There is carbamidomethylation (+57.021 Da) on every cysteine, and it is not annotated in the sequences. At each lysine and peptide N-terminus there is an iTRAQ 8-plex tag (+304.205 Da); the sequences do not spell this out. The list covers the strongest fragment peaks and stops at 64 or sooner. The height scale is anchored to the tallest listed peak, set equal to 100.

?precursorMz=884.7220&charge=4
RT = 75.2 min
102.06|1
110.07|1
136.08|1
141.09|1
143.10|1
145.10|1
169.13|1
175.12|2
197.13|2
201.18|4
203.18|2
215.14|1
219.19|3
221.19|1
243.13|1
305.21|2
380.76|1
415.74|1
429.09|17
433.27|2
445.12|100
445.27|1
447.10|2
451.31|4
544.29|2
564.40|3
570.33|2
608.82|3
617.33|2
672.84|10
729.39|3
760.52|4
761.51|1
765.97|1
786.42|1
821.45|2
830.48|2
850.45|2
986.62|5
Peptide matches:
1. QHFIQEEQILEIDCTM(+15.99)LTPEPVLK, probability 0.99
PTMs: oxidation on M16; Elemental formula: C143[13C]14H255N37[15N]2O48S2; Monoisotopic mass: 3534.8564 Da; Mass error: +0.7 ppm; Matched intensity: 25%; Backbone bonds with an ion: 13 of 23; Neutral mass: 3534.859 Da
Marked peaks:
102.06 → imm E
110.07 → imm H
305.21 → cleaved tag
380.76 → y4^2+
415.74 → b4^2+
433.27 → b1
445.27 → y5^2+
451.31 → y1
544.29 → b6^2+
564.40 → y2
570.33 → b2
608.82 → b7^2+
672.84 → b8^2+
729.39 → b9^2+
760.52 → y4
830.48 → b4
850.45 → b11^2+
986.62 → y6

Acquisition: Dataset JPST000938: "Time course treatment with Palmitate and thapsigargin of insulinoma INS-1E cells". The sample was prepared from Rattus rattus. The sample: material: INS-1E insulinoma cells; strain: INS-1E. Cleaved with trypsin. Acquisition details: instrument LTQ Orbitrap Velos, fragmentation HCD.